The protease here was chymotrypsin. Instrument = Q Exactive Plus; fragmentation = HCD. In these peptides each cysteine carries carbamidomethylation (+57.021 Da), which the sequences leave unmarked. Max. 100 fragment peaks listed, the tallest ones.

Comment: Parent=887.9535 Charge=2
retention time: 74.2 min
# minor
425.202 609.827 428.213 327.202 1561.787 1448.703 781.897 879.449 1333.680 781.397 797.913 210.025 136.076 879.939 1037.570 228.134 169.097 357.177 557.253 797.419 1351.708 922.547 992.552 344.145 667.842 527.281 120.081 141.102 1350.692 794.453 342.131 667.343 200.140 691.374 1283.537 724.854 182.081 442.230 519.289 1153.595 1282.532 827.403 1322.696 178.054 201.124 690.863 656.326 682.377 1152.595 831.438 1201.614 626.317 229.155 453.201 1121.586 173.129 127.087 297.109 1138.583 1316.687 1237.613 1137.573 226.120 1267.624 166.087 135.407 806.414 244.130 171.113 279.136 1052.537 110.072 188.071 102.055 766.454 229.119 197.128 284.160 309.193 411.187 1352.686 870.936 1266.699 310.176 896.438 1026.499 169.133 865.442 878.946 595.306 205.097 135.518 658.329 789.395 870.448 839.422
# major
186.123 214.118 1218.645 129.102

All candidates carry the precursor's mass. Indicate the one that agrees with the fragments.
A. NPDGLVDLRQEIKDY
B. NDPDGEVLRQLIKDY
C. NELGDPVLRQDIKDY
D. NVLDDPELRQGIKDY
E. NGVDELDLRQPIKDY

It is D, NVLDDPELRQGIKDY. For the b and y ions, the match counts are 7 for A, 6 for B, 7 for C, 23 for D and 6 for E.

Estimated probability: 0.99
Marked peaks: 102.055 Imm-E | 136.076 Imm-Y | 171.113 int. GI | 182.081 y1 | 186.123 a2 | 201.124 int. LD-CO | 214.118 b2 | 229.119 int. LD | 244.130 int. KD | 297.109 y2 | 309.193 b3-H2O | 310.176 b3-NH3 | 327.202 b3 | 342.131 int. DPE | 344.145 int. LDD | 425.202 y3 | 442.230 b4 | 557.253 b5 | 595.306 y5 | 609.827 y10²⁺ | 658.329 y11-H2O²⁺ | 667.343 y11²⁺ | 667.842 y11²⁺ M+1 | 724.854 y12²⁺ | 781.397 y13²⁺ | 781.897 y13²⁺ M+1 | 797.419 b14²⁺ | 797.913 b14²⁺ M+1 | 878.946 precursor-H2O²⁺ | 879.449 precursor-NH3²⁺ | 896.438 b8 | 992.552 y8 | 1052.537 b9 | 1121.586 y9 | 1201.614 y10-NH3 | 1218.645 y10 | 1237.613 b11 | 1333.680 y11 | 1350.692 b12 | 1448.703 y12 | 1561.787 y13